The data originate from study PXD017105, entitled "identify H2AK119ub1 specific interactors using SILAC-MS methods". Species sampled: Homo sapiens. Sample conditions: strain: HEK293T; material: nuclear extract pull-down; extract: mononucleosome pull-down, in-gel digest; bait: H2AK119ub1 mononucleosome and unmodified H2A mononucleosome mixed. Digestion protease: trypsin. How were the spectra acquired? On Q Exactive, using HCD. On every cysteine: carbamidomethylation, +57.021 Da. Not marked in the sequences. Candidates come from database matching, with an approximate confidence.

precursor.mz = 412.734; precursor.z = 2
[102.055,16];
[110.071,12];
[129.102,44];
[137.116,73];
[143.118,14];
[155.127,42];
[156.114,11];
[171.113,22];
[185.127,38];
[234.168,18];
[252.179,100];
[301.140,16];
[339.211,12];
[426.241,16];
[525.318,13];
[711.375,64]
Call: IGEVSSPK(+8)
Chance of being right: 0.99
PTMs: a heavy SILAC label on K8
Calculated mass: 823.4531 Da
Share of listed intensity explained: 74%
Cleavages seen: 6 of 7
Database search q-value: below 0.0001
Order not shown by the fragments: E3-V4
Assignments:
102.055  immonium E
137.116  y1-H2O
143.118  a2
155.127  y1
171.113  b2
234.168  y2-H2O
252.179  y2
339.211  y3
426.241  y4
711.375  y7